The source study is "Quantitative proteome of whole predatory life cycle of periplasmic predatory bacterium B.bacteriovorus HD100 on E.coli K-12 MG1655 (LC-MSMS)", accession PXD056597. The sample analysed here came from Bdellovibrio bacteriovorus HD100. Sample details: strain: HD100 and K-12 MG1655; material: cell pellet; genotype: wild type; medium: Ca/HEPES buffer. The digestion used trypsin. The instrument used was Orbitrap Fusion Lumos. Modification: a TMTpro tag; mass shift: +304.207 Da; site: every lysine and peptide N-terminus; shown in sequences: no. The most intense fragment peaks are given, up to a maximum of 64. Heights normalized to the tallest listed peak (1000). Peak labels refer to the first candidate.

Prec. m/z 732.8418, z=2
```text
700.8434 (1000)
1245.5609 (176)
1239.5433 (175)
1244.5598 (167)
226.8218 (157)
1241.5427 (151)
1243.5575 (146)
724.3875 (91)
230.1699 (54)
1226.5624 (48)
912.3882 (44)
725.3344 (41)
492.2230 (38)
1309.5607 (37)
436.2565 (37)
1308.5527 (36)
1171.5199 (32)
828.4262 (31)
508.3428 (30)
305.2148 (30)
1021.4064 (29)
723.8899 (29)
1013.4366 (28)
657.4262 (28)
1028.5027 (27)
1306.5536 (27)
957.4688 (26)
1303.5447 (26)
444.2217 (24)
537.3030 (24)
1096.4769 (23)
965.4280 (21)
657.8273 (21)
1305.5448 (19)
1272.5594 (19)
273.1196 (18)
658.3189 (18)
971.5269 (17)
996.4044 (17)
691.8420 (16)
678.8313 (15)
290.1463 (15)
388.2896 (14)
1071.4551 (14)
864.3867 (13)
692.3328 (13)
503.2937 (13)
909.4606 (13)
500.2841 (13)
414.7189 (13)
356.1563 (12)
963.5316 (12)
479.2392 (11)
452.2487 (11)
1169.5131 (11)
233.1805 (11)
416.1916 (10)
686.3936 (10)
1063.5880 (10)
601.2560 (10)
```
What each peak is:
290.15 → y2
436.26 → b1
537.30 → b2
828.43 → b4
957.47 → b5
1028.50 → b6
273.12 → y2-NH3
444.22 → y4-CH4SO
864.39 → y7-CH4SO
965.43 → y8-CH4SO
1226.56 → b8-CH4SO
1272.56 → b8-H2O
700.84 → prec-CH4SO^2
305.21 → cleaved tag
What it could be: {"MTYQEAM[+15.9949]DR": "high, 90%"}
Elemental formula: C54[13C]7H98N14[15N]2O21S2; Monoisotopic mass: 1463.6709 Da; Error: -1.3 ppm; Bond coverage: 6 of 8; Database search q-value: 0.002; Protein match: Aspartate--tRNA(Asp/Asn) ligase (aspS, Q6MI59); Species: Bdellovibrio bacteriovorus; Neutral mass: 1463.669 Da